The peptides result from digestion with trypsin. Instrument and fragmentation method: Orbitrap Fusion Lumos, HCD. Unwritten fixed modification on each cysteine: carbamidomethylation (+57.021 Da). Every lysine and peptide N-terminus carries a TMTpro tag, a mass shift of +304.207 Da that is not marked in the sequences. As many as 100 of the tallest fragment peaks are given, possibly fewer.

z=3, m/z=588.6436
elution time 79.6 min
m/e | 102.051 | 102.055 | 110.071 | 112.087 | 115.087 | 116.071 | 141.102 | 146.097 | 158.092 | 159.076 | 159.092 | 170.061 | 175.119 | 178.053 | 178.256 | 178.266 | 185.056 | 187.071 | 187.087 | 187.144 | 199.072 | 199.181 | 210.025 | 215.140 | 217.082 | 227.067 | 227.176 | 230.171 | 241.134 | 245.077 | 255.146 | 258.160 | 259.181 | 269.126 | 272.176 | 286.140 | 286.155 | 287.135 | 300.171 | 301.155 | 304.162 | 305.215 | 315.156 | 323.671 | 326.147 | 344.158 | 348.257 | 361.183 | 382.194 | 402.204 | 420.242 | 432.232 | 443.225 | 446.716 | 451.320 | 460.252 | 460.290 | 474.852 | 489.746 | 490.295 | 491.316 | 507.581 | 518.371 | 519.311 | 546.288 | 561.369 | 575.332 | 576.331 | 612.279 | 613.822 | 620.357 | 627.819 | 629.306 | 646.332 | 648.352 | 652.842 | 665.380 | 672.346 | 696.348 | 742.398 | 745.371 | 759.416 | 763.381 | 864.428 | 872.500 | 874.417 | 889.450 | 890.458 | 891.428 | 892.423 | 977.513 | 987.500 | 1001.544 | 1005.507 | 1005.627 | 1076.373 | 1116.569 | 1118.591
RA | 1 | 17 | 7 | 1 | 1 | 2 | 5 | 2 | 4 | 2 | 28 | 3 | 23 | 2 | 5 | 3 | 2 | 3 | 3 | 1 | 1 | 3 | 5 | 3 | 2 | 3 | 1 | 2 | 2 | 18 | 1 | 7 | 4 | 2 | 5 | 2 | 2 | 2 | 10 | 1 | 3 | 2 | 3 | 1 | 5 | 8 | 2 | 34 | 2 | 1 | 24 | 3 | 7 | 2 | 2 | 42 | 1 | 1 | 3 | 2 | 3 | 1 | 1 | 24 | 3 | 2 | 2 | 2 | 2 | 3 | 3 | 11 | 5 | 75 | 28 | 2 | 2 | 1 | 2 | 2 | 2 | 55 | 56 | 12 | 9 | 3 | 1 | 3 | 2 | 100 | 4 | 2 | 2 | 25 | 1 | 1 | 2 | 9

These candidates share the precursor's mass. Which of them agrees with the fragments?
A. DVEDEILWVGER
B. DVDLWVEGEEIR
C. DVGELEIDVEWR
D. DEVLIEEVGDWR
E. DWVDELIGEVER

Best fit: A
Matching b and y ions: 17 for A, 4 for B, 4 for C, 4 for D and 3 for E.

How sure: confident, 99%
Ion assignments:
892.423	b5
646.332	y5
763.381	b4
759.416	y6
460.252	y4
361.183	y3
648.352	b3
159.092	W immonium
1005.507	b6
420.242	b1
519.311	b2
175.119	y1
245.077	int ED
102.055	E immonium
864.428	a5
300.171	int LW
1118.591	b7
872.500	y7
344.158	y3-NH3
258.160	int WV-CO
443.225	y4-NH3
629.306	y5-NH3
272.176	int LW-CO
158.092	y1-NH3
977.513	a6
315.156	y5-NH3++
620.357	a3
227.067	int ED-H2O
187.071	int GE
491.316	a2
874.417	b5-H2O
304.162	y2
199.181	int IL-CO
286.155	int WV
305.215	cleaved tag
1001.544	y8
217.082	int ED-CO
1116.569	y9
159.076	int GE-CO
286.140	int VGE
745.371	b4-H2O
287.135	y2-NH3
987.500	b6-H2O
323.671	y5++
227.176	int IL
112.087	R-NH3 immonium